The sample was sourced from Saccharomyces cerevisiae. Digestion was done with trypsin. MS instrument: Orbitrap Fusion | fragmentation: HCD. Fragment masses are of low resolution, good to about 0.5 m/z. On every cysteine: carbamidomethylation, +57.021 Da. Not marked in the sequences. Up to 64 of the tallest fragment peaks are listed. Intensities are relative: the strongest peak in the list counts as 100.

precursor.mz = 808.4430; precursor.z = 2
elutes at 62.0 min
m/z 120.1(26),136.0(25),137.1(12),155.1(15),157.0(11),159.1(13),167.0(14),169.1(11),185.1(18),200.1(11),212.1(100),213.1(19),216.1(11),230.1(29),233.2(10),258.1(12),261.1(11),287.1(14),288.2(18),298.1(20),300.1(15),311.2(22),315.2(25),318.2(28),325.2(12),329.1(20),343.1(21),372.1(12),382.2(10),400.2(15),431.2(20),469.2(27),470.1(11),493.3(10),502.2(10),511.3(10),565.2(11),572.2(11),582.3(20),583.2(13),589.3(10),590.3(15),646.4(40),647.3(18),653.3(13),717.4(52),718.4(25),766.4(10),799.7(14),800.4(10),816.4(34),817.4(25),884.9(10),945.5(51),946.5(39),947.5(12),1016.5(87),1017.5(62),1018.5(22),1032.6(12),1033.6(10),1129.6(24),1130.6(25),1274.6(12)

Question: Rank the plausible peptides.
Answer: ASALGSLAEVAGSALYK[+8.0142] (firm)

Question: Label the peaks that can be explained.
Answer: 155.1 y1, 318.2 y2, 431.2 y3, 502.2 y4, 589.3 y5, 646.4 y6, 717.4 y7, 816.4 y8, 945.5 y9, 1016.5 y10, 1129.6 y11, 159.1 b2, 230.1 b3, 343.1 b4, 400.2 b5, 800.4 b9, 300.1 y2-H2O, 212.1 b3-H2O, 325.2 b4-H2O, 382.2 b5-H2O, 469.2 b6-H2O, 582.3 b7-H2O, 653.3 b8-H2O, 315.2 a4, 572.2 y5-NH3 or a7, 799.7 parent-H2O²⁺, 136.0 Y immonium, 470.1 b6-H2O isotope, 647.3 y6 isotope, 718.4 y7 isotope, 946.5 y9 isotope, 1017.5 y10 isotope

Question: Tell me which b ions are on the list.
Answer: b2, b3, b4, b5 and b9.